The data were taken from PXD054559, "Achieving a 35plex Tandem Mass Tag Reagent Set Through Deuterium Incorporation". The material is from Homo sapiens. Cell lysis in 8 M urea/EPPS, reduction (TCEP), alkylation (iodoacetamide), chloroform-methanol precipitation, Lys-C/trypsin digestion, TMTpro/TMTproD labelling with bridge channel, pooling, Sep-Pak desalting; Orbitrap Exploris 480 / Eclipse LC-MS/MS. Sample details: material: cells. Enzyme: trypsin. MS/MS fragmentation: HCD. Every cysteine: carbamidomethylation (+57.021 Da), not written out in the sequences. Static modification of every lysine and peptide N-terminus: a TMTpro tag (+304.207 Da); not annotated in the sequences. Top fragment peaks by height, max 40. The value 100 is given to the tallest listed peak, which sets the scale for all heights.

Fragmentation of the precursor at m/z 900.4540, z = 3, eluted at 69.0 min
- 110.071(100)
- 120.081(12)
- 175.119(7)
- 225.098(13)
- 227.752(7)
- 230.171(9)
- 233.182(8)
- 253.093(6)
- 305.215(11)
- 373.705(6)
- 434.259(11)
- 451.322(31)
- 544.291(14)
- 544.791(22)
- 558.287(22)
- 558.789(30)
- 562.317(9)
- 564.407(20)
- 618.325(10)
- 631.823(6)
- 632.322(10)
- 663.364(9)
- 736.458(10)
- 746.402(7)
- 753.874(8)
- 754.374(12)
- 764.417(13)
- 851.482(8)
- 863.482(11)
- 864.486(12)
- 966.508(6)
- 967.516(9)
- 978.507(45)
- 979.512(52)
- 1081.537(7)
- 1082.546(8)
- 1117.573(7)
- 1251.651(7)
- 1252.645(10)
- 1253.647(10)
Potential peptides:
* EQTTVDHFWGLDDDGDLK, probability 0.99
Modifications: only the fixed ones
Calculated monoisotopic mass: 2698.3372 Da
Share of listed intensity explained: 77%
Observed mass: 2698.340 Da
Stretches of unproven order: G10-L11, G15-D16
Assignments: imm. H = 110.071 | imm. F = 120.081 | internal-DH-CO = 225.098 | internal-DH = 253.093 | whole tag = 305.215 | b1 = 434.259 | y1 = 451.322 | b7²⁺ = 558.287 | b7²⁺ 13C = 558.789 | b2 = 562.317 | y2 = 564.407 | b8²⁺ = 631.823 | b3 = 663.364 | y4 = 736.458 | b4-H2O = 746.402 | b4 = 764.417 | y5 = 851.482 | b5 = 863.482 | y6 = 966.508 | b6 = 978.507 | b6 13C = 979.512 | y7 = 1081.537 | y7 13C = 1082.546 | y9 = 1251.651 | y9 13C = 1252.645 | y9 13C2 = 1253.647